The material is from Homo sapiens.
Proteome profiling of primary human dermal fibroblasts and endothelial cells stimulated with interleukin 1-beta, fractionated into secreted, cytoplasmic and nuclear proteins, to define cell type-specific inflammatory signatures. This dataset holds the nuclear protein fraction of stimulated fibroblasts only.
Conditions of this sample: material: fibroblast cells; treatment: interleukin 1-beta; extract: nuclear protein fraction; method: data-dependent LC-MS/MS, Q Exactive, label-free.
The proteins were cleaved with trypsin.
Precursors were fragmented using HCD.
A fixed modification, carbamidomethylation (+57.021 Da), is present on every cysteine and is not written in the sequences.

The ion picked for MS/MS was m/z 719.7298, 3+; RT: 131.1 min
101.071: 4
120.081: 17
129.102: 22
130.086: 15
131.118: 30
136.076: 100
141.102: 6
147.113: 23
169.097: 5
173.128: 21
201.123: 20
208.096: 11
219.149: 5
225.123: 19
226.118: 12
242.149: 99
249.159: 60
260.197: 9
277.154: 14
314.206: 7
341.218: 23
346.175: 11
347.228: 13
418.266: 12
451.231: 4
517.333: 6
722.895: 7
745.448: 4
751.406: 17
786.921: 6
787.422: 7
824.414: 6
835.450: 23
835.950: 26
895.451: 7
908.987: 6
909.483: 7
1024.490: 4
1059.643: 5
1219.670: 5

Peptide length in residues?
20 residues.

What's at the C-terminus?
Lysine (K)

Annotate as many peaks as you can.
147.113 (y1 +K); 260.197 (y2 +L); 347.228 (y3 +S); 418.266 (y4 +A); 517.333 (y5 +V); 745.448 (y7 +EV); 1059.643 (y10 +SKV); 1219.670 (y11 +C); 722.895 (y13++ +PQ); 751.406 (y14++ +G); 786.921 (y15++ +A); 835.450 (y16++ +P); 908.987 (y17++ +F); 242.149 (b2 +LQ); 341.218 (b3 +V); 129.102 (y1-H2O); 130.086 (y1-NH3); 201.123 (y4-NH3++); 225.123 (b2-NH3); 141.102 (int PA-CO); 169.097 (int PA); 226.118 (int PQ); 451.231 (int PAGPQ); 101.071 (immonium Q); 120.081 (immonium F); 787.422 (y15++ 13C); 835.950 (y16++ 13C); 909.483 (y17++ 13C)

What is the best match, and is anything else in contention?
LQVFPAGPQCSKVEVVASLK [very high]

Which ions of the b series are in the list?
b2 and b3.